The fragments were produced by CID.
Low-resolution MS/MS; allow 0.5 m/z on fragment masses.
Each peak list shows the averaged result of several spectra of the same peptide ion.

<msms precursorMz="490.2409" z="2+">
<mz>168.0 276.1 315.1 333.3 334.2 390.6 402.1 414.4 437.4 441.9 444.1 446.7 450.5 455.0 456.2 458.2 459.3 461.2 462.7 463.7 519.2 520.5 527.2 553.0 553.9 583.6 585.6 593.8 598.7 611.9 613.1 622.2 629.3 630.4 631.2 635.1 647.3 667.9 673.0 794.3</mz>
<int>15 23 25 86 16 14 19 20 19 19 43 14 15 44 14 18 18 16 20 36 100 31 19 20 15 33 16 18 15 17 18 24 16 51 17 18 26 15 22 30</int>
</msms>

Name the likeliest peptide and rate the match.
  QGFQWGTR | very high, 98%

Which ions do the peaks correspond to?
276.1 y2, 333.3 y3, 519.2 y4, 794.3 y6, 461.2 b4, 168.0 b2-H2O, 315.1 b3-H2O, 629.3 b5-H2O or y5-H2O, 647.3 y5 or b5

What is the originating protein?
Pre-mRNA-splicing factor cwf10 (cwf10, O94316), residues 782 to 789.

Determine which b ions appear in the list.
b4.

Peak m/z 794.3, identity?
The signal at m/z 794.3 is annotated y6: the last 6 residues (FQWGTR), charge 1+.

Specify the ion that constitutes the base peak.
m/z: 519.2 | Ion: y4 | Description: the last 4 residues (WGTR), charge 1+